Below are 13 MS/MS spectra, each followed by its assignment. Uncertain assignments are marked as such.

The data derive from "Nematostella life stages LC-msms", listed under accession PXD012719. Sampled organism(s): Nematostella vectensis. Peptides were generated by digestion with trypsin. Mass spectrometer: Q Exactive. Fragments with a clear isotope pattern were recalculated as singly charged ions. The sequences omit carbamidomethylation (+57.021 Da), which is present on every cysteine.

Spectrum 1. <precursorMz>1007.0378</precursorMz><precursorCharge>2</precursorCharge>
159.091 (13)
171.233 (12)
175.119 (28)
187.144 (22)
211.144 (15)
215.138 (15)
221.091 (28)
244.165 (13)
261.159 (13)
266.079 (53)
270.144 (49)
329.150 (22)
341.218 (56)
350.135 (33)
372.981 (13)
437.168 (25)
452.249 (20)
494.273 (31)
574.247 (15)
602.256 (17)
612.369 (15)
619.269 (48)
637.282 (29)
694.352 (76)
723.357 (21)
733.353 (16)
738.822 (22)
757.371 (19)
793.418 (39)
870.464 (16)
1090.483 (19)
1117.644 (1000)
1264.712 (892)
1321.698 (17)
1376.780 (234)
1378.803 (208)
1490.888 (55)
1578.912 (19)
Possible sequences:
1) YGESSLIFPLLVAETFAR (90%)
Error: -0.4 ppm; Intensity explained: 18%; Backbone bonds with an ion: 8 of 17; Stretches of unproven order: Y1-G2, S5-L6, I7-L11, A13-E14, T15-A17
Identified fragments:
- 1376.780: y12
- 694.352: y6
- 619.269: b6-18
- 793.418: y7
- 350.135: b3
- 494.273: y4
- 637.282: b6
- 221.091: b2
- 175.119: y1
- 437.168: b4

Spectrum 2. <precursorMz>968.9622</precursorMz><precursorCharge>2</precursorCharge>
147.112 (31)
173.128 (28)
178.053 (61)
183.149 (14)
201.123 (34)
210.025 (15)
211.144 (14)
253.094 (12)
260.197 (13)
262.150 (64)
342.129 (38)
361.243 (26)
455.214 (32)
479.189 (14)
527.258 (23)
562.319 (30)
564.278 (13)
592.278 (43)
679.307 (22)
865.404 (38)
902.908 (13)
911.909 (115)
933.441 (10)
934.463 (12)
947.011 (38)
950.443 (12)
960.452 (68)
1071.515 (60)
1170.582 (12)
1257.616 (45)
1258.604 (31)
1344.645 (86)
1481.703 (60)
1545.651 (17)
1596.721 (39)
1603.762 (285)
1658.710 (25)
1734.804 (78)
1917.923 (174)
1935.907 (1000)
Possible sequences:
1) LPEDHSSVTCTFSNTLK picked at isotope +1 (99%)
Intensity explained: 66%; Backbone bonds with an ion: 12 of 16; Stretches of unproven order: T9-F12, S13-N14
Identified fragments:
- 1935.907: p
- 911.909: y16(2+)
- 1344.645: y12
- 1481.703: y13
- 1071.515: y9
- 1257.616: y11
- 592.278: b5
- 1596.721: y14
- 865.404: b8
- 342.129: PED internal
- 455.214: b4
- 147.112: y1
- 562.319: y5
- 361.243: y3
- 1658.710: b15-18
- 527.258: y9-18(2+)
- 679.307: b6
- 183.149: a2
- 211.144: b2
- 479.189: PEDH internal
- 902.908: y16-18(2+)
- 564.278: a5
- 260.197: y2
- 1170.582: y10

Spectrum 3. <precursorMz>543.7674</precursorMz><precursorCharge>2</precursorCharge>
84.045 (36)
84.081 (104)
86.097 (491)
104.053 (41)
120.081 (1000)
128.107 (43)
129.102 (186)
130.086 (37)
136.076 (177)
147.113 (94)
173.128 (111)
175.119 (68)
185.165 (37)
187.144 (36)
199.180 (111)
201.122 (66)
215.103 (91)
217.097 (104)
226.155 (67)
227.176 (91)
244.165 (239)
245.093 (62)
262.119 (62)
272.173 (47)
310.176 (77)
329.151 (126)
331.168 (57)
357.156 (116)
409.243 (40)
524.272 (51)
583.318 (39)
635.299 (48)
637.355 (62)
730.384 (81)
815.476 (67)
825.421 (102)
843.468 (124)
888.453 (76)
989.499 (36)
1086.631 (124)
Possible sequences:
1) FNGMIDVYK (99%)
Error: -1.2 ppm; Intensity explained: 58%; Backbone bonds with an ion: 6 of 8; Stretches of unproven order: F1-N2, G3-M4
Identified fragments:
- 120.081: imm. F
- 86.097: imm. L/I
- 129.102: y1-18
- 136.076: imm. Y
- 84.081: imm. K-17
- 825.421: y7
- 147.113: y1
- 215.103: DV internal
- 310.176: y2
- 637.355: y5
- 245.093: b2-17
- 262.119: b2
- 524.272: y4
- 104.053: imm. M
- 409.243: y3
- 130.086: y1-17

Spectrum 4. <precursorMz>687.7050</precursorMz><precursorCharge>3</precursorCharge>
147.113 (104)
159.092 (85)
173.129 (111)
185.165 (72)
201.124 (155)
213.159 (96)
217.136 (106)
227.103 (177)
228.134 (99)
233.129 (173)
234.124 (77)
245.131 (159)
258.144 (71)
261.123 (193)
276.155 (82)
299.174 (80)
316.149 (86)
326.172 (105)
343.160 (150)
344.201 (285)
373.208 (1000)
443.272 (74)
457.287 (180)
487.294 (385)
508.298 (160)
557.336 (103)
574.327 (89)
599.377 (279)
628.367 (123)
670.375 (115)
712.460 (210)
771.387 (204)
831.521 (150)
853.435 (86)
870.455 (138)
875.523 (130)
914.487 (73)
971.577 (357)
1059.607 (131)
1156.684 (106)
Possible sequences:
1) VTDINLDVMSPYILIPEK picked at isotope +1 (99%)
Intensity explained: 60%; Backbone bonds with an ion: 11 of 17; Stretches of unproven order: V1-T2, I4-D7, S10-P11
Identified fragments:
- 373.208: y3
- 487.294: PYIL internal
- 599.377: y5
- 712.460: y6
- 771.387: b7
- 261.123: PY internal
- 227.103: PE internal
- 233.129: PY-28 internal
- 201.124: b2
- 343.160: DIN internal
- 870.455: b8
- 1059.607: y9
- 875.523: y7
- 173.129: a2
- 147.113: y1
- 228.134: IN internal
- 316.149: b3
- 853.435: b8-17
- 276.155: y2
- 258.144: y2-18

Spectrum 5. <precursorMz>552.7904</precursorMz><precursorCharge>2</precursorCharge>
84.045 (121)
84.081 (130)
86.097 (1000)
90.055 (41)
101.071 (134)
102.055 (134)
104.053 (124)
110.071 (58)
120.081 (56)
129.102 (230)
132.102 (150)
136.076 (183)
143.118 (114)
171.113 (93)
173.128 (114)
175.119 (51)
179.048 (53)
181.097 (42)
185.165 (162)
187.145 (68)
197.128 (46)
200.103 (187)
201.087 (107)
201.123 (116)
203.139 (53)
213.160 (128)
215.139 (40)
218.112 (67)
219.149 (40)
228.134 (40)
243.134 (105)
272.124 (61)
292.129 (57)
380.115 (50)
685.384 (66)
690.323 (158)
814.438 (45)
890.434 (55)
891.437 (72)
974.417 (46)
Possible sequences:
1) IDKSQIMAQA (65%)
Identified fragments:
- 86.097: imm. L/I
- 200.103: y2-18
- 101.071: imm. Q
- 84.081: imm. K-17
- 104.053: imm. M
- 84.045: imm. Q-17
- 201.123: a2
- 201.087: y2-17
- 218.112: y2
- 685.384: b6
- 272.124: y3-17
- 90.055: y1

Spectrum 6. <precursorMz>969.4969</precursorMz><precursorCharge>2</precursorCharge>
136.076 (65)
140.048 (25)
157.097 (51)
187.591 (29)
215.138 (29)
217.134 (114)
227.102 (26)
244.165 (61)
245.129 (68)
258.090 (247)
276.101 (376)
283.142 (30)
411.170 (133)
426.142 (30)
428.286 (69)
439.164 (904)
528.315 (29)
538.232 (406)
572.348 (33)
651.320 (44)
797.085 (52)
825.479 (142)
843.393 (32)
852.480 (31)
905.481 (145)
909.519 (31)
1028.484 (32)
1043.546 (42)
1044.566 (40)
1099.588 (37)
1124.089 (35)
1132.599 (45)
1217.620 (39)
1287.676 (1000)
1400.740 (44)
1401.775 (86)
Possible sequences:
1) (carb)-TMYVLPFSMGPVGSPIAK (40%)
Identified fragments:
- 1287.676: y13
- 439.164: b3
- 538.232: b4
- 276.101: b2
- 258.090: b2-18
- 825.479: y9
- 411.170: a3
- 217.134: PF-28 internal
- 428.286: y4
- 245.129: PF internal
- 136.076: imm. Y
- 157.097: VG internal
- 1400.740: y14
- 651.320: b5
- 1043.546: y11
- 572.348: y6

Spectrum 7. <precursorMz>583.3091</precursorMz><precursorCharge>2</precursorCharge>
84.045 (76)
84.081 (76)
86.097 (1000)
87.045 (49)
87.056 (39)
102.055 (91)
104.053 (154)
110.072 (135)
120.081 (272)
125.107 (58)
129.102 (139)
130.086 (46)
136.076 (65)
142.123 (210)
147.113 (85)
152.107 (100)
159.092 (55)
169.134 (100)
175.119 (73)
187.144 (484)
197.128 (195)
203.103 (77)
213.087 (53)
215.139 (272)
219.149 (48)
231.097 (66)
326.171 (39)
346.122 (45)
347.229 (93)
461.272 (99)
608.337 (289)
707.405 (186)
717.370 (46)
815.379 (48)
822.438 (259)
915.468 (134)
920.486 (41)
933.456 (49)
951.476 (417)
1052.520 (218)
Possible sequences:
1) LTEDVFNSLK (99%)
Error: +0.9 ppm; Intensity explained: 78%; Backbone bonds with an ion: 8 of 9; Stretches of unproven order: S8-L9
Identified fragments:
- 86.097: imm. L/I
- 187.144: a2
- 951.476: y8
- 608.337: y5
- 120.081: imm. F
- 215.139: b2
- 822.438: y7
- 1052.520: y9
- 197.128: b2-18
- 707.405: y6
- 129.102: y1-18
- 461.272: y4
- 347.229: y3
- 102.055: imm. E
- 147.113: y1
- 203.103: TE-28 internal
- 84.081: imm. K-17
- 84.045: imm. E-18
- 231.097: TE internal
- 213.087: TE-18 internal
- 933.456: y8-18
- 130.086: y1-17
- 346.122: TED internal
- 326.171: b3-18
- 87.056: imm. N

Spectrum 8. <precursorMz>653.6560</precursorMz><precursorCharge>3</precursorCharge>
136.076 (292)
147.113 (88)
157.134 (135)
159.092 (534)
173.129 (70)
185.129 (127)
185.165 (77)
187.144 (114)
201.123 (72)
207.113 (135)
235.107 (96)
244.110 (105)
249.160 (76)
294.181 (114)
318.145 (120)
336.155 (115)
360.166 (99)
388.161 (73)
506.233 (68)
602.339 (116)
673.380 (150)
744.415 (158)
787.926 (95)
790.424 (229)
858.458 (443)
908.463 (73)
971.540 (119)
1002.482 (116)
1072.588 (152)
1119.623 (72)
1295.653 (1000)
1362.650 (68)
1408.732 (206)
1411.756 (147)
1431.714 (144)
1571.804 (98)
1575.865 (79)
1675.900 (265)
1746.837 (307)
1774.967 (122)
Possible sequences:
1) (carb)-TGWYLPEAAHPYHVFK (35%)
Identified fragments:
- 1295.653: y11
- 159.092: imm. W
- 136.076: imm. Y
- 790.424: y6
- 1408.732: y12
- 294.181: y2
- 244.110: GW internal
- 360.166: a3
- 1571.804: y13
- 147.113: y1
- 388.161: b3
- 506.233: PEAAH internal

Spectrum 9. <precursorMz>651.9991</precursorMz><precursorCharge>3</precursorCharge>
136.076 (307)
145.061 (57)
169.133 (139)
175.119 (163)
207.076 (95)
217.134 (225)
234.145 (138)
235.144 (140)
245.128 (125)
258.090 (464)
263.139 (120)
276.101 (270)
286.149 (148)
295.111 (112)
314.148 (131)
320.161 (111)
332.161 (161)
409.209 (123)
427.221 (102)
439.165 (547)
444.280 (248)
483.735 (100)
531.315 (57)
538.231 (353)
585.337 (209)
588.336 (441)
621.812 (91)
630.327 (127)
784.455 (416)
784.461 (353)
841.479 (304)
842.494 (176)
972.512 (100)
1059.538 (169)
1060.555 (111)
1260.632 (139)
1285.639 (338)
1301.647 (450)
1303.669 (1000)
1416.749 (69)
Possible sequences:
1) (carb)-TMYVLPFSMGPVGSPISK (90%)
Error: +0.8 ppm; Intensity explained: 67%; Backbone bonds with an ion: 13 of 17; Stretches of unproven order: P6-F7, P11-V12, P15-I16, S17-K18
Identified fragments:
- 1303.669: y13
- 439.165: b3
- 258.090: b2-18
- 588.336: y6
- 784.455: y8
- 538.231: b4
- 136.076: imm. Y
- 841.479: y9
- 276.101: b2
- 444.280: y4
- 217.134: PF-28 internal
- 1059.538: y11
- 332.161: PFS internal
- 235.144: YV-28 internal
- 234.145: y2
- 314.148: PFS-18 internal
- 245.128: PF internal
- 263.139: YV internal
- 295.111: MY internal
- 972.512: y10
- 1416.749: y14
- 531.315: y5
- 145.061: b1

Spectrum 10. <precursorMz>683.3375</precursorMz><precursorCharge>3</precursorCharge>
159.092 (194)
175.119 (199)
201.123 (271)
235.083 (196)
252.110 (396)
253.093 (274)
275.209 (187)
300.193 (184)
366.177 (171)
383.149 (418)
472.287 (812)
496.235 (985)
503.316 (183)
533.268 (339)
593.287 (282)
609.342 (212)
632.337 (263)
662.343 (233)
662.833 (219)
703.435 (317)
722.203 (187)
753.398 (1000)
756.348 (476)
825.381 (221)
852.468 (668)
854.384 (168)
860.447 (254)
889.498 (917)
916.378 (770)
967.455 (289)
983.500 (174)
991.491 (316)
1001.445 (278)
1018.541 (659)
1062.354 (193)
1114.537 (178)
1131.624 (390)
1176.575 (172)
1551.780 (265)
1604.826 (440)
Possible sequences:
1) NHMLPYCLEGETVDLKK picked at isotope +1 (99%)
Intensity explained: 47%; Backbone bonds with an ion: 11 of 16; Stretches of unproven order: N1-H2, G10-E11, T12-V13, D14-L15
Identified fragments:
- 496.235: b4
- 889.498: y8
- 916.378: b7
- 1018.541: y9
- 756.348: b6
- 383.149: b3
- 252.110: b2
- 1131.624: y10
- 703.435: y6
- 593.287: b5
- 201.123: TV internal
- 1551.780: y13
- 235.083: b2-17
- 275.209: y2
- 503.316: y4

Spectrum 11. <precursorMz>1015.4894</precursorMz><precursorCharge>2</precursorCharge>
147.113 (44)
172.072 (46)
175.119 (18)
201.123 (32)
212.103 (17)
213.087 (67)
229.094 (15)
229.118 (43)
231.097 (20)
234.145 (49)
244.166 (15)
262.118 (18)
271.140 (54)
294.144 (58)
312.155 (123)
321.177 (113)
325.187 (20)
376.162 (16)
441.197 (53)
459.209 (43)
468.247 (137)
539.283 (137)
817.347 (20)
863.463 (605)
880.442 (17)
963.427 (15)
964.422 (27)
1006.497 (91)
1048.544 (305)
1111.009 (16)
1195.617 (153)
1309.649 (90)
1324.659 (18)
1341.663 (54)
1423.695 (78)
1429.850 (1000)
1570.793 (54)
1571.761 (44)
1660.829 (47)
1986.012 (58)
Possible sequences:
1) ETVEFNNFGQPNLAFSSK picked at isotope +1 (99%)
Intensity explained: 59%; Backbone bonds with an ion: 12 of 17; Stretches of unproven order: E1-T2, V3-E4, G9-Q10, P11-L13
Identified fragments:
- 863.463: y8
- 1048.544: y10
- 1195.617: y11
- 468.247: y4
- 539.283: y5
- 312.155: b3-18
- 321.177: y3
- 1309.649: y12
- 1423.695: y13
- 213.087: b2-18
- 441.197: b4-18
- 234.145: y2
- 147.113: y1
- 459.209: b4
- 229.118: VE internal
- 201.123: TV internal
- 964.422: b8-18 13C
- 325.187: PNL internal
- 231.097: b2
- 817.347: b7-17
- 262.118: FN internal
- 212.103: PN internal
- 376.162: FNN internal
- 963.427: b8-18
- 229.094: NN internal

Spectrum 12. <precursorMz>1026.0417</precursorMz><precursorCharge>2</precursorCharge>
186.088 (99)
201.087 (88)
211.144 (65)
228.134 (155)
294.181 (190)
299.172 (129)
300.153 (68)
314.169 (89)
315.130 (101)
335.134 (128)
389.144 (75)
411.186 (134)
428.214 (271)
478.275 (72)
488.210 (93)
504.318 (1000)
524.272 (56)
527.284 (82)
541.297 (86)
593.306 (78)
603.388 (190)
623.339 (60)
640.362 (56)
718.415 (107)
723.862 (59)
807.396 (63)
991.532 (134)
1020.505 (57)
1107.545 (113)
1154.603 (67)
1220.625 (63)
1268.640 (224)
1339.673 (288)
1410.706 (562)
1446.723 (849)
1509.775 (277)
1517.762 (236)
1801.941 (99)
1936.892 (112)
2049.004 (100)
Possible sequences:
1) LNAELVAANYCIDVPIFK picked at isotope +1 (99%)
Intensity explained: 65%; Backbone bonds with an ion: 13 of 17; Stretches of unproven order: L1-N2, C11-I12, P15-I16, F17-K18
Identified fragments:
- 504.318: y4
- 1410.706: y12
- 1339.673: y11
- 1509.775: y13
- 428.214: b4
- 1268.640: y10
- 603.388: y5
- 294.181: y2
- 228.134: b2
- 411.186: b4-17
- 991.532: y8
- 299.172: b3
- 718.415: y6
- 315.130: NAE internal
- 186.088: NA internal
- 314.169: AEL internal
- 201.087: AE internal
- 541.297: b5
- 1154.603: y9
- 211.144: PI internal
- 623.339: b6-17
- 524.272: b5-17
- 640.362: b6

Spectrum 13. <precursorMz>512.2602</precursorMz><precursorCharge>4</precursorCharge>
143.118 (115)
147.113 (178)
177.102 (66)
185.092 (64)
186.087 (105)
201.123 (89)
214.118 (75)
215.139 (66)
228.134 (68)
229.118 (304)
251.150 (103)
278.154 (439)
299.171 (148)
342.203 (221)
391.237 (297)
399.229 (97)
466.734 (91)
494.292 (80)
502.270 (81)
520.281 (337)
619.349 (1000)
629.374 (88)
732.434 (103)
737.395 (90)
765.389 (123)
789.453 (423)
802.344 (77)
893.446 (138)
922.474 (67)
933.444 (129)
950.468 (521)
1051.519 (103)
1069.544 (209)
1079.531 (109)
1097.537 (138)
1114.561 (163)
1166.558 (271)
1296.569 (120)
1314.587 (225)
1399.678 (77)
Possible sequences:
1) HSKDPSIQGFCGIVEIMK (99%)
Error: +2.1 ppm; Intensity explained: 81%; Backbone bonds with an ion: 12 of 17; Stretches of unproven order: H1-K3, D4-I7
Identified fragments:
- 619.349: y5
- 950.468: b9
- 278.154: y2
- 789.453: y7
- 520.281: y4
- 229.118: VE internal
- 391.237: y3
- 1314.587: b12
- 342.203: IVE internal
- 1069.544: a10
- 147.113: y1
- 299.171: IQG internal
- 893.446: b8
- 1097.537: b10
- 933.444: b9-17
- 765.389: b7
- 1296.569: b12-18
- 1079.531: b10-18
- 186.087: QG internal
- 732.434: y6
- 466.734: b9-18(2+)
- 737.395: a7
- 201.123: SI internal
- 502.270: y4-18
- 922.474: a9
- 177.102: b3(2+)
- 185.092: PS internal